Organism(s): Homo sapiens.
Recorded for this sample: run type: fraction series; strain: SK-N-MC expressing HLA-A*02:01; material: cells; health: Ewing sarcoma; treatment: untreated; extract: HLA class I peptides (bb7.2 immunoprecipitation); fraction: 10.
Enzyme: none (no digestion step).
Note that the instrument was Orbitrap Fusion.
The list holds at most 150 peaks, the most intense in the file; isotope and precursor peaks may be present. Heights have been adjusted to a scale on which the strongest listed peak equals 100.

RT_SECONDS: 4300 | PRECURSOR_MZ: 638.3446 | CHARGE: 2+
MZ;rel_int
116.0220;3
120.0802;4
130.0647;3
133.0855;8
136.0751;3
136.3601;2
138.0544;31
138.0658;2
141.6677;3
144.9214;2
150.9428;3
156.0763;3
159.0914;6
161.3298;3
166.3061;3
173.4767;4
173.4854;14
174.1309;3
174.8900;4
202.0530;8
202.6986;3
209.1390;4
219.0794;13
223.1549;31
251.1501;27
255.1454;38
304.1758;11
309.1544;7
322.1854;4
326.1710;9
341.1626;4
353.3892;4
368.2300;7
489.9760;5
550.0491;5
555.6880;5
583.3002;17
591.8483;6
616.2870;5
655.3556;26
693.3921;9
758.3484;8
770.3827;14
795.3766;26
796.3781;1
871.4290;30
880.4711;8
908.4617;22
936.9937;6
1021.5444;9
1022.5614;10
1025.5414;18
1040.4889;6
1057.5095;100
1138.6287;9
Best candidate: HLANFPDIIHV (prob. 99%)
Mods: none
Elemental formula: C60H90N16O15
Error: -2.0 ppm
Cleavages seen: 7 of 10
Organism: Homo sapiens
Precursor neutral mass: 1274.675 Da
Order not shown by the fragments: N4-F5, P6-D7, H10-V11
Marked peaks: 120.08 is imm(F), 223.15 is a2, 251.15 is b2, 255.15 is y2, 304.18 is b3-H2O, 322.19 is b3, 326.17 is int(PDI), 368.23 is y3, 583.30 is b5, 693.39 is y6, 795.38 is b7, 796.38 is b7 isotope, 880.47 is a8, 908.46 is b8, 1021.54 is b9, 1025.54 is y9, 1138.63 is y10
Apparently also in the isolation window: AM(ox)WTDGRYFL/2 at m/z 638.29, with 219.08 is b2, 655.36 is y5, 770.38 is y6, 871.43 is y7, 1057.51 is y8